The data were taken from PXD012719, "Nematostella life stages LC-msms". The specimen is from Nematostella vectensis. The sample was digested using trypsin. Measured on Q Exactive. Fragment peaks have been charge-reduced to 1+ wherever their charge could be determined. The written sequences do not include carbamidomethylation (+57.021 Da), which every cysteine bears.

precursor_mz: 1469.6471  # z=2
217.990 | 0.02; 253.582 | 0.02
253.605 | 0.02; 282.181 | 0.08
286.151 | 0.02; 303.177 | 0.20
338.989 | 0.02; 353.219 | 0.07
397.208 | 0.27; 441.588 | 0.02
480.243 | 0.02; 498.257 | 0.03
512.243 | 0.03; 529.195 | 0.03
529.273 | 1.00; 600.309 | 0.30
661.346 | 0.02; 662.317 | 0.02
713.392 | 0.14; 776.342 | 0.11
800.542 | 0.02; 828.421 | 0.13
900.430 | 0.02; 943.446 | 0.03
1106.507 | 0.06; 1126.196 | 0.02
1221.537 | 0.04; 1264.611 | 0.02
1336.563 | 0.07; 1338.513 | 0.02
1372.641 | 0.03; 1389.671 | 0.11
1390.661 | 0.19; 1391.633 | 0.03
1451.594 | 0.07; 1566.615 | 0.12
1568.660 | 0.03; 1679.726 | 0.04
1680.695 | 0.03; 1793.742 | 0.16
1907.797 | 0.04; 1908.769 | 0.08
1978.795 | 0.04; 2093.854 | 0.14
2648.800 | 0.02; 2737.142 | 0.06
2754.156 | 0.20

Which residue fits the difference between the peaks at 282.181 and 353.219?
gap=71.038; residue=alanine (A); residue mass=71.037

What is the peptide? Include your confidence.
AIPALDTYDANNLDDDDYDDLAPEQR
Match probability: 99%
Alternative assignments: none in contention

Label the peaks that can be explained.
* 303.18 = y2 +QR
* 529.27 = y4 +PE
* 600.31 = y5 +A
* 713.39 = y6 +L
* 828.42 = y7 +D
* 943.45 = y8 +D
* 1106.51 = y9 +Y
* 1221.54 = y10 +D
* 1336.56 = y11 +D
* 1451.59 = y12 +D
* 1566.62 = y13 +D
* 1793.74 = y15 +NL
* 1907.80 = y16 +N
* 2093.85 = y18 +DA
* 2754.16 = y24
* 282.18 = b3 +AIP
* 353.22 = b4 +A
* 286.15 = y2-NH3
* 512.24 = y4-NH3
* 2737.14 = y24-NH3
* 397.21 = int PALD
* 498.26 = int PALDT

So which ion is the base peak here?
The identity of the m/z 529.273 peak is y4: the last 4 residues (PEQR), charge 1+.